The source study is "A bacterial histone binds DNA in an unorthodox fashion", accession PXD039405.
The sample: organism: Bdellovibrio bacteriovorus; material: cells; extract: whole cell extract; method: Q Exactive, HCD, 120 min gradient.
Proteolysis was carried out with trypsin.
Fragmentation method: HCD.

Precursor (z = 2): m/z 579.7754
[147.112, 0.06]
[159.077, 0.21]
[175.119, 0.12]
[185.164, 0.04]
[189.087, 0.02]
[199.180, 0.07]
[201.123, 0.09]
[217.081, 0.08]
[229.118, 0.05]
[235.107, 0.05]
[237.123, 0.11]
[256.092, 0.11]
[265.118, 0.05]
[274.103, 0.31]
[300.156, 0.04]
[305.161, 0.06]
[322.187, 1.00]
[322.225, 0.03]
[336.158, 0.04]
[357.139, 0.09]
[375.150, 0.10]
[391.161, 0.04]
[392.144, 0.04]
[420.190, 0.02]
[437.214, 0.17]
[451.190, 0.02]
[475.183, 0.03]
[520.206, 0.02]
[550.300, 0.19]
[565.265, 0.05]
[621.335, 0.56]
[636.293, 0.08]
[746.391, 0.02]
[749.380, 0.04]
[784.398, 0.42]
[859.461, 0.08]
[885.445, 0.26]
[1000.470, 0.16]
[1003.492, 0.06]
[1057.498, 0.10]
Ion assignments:
ion	m/z
y1	175.119
y2	322.187
y3	437.214
y4	550.300
y5	621.335
y6	784.398
y7	885.445
y8	1000.470
y9	1057.498
b2	159.077
b3	274.103
b4	375.150
y2-NH3	305.161
y3-NH3	420.190
b3-H2O	256.092
b4-H2O	357.139
b5-H2O	520.206
internal DT-CO	189.087
internal ID-CO	201.123
internal DT	217.081
internal ID	229.118
internal YA	235.107
internal TY-CO	237.123
internal TY	265.118
internal AID	300.156
internal TYA	336.158
Candidates, best first:
1. TGDTYAIDFR, very strong
Matched intensity: 87%
Bonds covered: 9 of 9
Taxon: Bdellovibrio bacteriovorus
Residues whose order the peaks leave open: none